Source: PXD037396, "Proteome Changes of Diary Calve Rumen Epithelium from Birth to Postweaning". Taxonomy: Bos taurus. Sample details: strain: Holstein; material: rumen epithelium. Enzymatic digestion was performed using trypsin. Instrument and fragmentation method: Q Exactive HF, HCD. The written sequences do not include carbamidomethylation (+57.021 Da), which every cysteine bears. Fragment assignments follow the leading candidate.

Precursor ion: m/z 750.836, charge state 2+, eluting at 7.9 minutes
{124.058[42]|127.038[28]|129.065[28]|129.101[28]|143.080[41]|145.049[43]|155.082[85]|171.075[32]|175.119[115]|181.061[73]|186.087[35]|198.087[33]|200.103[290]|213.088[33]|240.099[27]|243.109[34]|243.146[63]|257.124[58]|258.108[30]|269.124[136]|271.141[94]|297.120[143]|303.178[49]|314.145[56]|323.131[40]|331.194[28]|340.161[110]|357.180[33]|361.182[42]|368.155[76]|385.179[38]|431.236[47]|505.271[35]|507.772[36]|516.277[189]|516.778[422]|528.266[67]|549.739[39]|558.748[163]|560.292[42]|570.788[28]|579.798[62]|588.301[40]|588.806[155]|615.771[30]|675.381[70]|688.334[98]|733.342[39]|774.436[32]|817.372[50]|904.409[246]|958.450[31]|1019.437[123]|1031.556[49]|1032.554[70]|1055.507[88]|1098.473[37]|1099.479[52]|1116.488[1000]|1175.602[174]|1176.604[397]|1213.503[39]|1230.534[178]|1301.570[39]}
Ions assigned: {"y9": 1116.49, "b3": 200.10, "y7": 904.41, "y10": 1230.53, "y9++": 558.75, "y8": 1019.44, "y1": 175.12, "y5": 688.33, "b4": 271.14, "b5-NH3": 368.16, "a4": 243.15, "int(QQ)": 257.12, "y6": 817.37, "y2": 303.18, "y3": 431.24, "int(AA)": 143.08, "y10-NH3": 1213.50, "y9-H2O++": 549.74, "y11": 1301.57, "b5": 385.18, "y9-H2O": 1098.47, "int(AN)": 186.09, "int(PD)": 213.09, "y10++": 615.77, "int(EQ)": 258.11, "b2": 129.07, "int(EQ-H2O)": 240.10}
Best candidate: GAAANPDSEEQQQR
Reliability: very high
PTMs: none
Elemental formula: C58H93N21O26
Calculated mass: 1499.6601 Da
Matched intensity: 50%
Cleavages seen: 11 of 13
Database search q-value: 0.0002
Precursor neutral mass: 1499.657 Da
Order taken from the database: G1-A2, E10-Q11